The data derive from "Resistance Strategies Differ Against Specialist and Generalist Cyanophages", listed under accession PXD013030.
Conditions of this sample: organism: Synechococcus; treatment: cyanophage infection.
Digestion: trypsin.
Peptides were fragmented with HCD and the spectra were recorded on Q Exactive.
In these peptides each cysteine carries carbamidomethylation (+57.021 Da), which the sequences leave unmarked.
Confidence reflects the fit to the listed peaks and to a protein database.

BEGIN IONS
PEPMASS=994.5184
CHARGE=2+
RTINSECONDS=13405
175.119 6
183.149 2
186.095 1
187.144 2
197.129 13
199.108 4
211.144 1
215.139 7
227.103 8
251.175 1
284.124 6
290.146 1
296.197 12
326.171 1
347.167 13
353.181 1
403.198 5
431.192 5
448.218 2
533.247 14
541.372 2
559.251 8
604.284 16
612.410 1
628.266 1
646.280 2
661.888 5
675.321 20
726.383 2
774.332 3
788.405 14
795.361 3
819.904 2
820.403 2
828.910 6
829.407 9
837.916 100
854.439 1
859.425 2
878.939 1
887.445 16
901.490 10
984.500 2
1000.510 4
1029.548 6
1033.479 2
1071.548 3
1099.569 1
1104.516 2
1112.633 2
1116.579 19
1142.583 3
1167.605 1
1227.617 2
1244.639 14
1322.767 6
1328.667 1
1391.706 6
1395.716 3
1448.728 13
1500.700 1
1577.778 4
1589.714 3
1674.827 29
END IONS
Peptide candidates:
* LTVPEGFQSQLLAAWGDR: 99%
PTMs: none
Chemical formula: C90H138N24O27
Calculated monoisotopic mass: 1987.0163 Da
Precursor mass error: +3.0 ppm
Share of listed intensity explained: 85%
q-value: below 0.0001
Order not shown by the fragments: L1-T2
Interpreted peaks: {"175.12": "y(1)", "187.14": "a(2)", "197.13": "b(2)-H2O", "199.11": "int. PE-CO", "215.14": "b(2)", "227.10": "int. PE", "284.12": "int. PEG", "290.15": "y(2)", "296.20": "b(3)-H2O", "326.17": "int. VPE", "347.17": "y(3)", "431.19": "int. PEGF", "533.25": "y(4)", "559.25": "int. PEGFQ", "604.28": "y(5)", "646.28": "int. PEGFQS", "675.32": "y(6)", "726.38": "b(7)-H2O", "788.41": "y(7)", "828.91": "y(15)-H2O^2+", "829.41": "y(15)-NH3^2+", "837.92": "y(15)^2+", "854.44": "b(8)-H2O", "878.94": "y(16)-NH3^2+", "887.45": "y(16)^2+", "901.49": "y(8)", "1029.55": "y(9)", "1116.58": "y(10)", "1227.62": "y(11)-NH3", "1244.64": "y(11)", "1391.71": "y(12)", "1448.73": "y(13)", "1577.78": "y(14)", "1674.83": "y(15)"}
Likely co-fragmented peptide: HELPFTLLTDVEPCEVASSYESYGLK [z=3] - y(7) 859.43, y(9) 1033.48, y(10) 1104.52, b(10) 1167.61, b(12) 1395.72, y(14) 1589.71